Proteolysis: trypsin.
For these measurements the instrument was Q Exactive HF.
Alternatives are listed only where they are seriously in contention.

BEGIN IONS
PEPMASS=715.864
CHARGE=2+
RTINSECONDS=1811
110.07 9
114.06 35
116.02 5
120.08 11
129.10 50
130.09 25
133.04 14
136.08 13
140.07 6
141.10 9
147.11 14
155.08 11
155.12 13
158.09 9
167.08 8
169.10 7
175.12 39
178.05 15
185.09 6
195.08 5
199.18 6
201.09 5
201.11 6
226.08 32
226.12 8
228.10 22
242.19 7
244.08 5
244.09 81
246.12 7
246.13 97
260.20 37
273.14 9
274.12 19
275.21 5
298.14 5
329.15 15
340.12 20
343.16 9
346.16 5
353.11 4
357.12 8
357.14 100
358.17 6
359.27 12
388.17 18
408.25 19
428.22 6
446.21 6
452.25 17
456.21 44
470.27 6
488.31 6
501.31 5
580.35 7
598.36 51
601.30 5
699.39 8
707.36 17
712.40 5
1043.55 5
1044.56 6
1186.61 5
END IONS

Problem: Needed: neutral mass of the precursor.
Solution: With 1.00728 as the proton mass, (m/z − 1.00728) × 2 = 1429.713 Da.

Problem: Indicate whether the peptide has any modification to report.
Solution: Yep: carbamidomethylation on C1.

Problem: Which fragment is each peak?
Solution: y1 +K 147.11, y2 +K 275.21, y4 +PE 501.31, y5 +P 598.36, y6 +N 712.40, y9 +PSF 1043.55, b2 +C(+57.02)L 274.12, b3 +N 388.17, y1-H2O 129.10, y1-NH3 130.09, y5-H2O 580.35, a1 133.04, a2 246.13, NPSF internal 446.21, PPEK internal 452.25, immonium F 120.08

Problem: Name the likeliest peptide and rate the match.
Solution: C(+57.02)LNPSFNPPEKK (almost certain, 99%)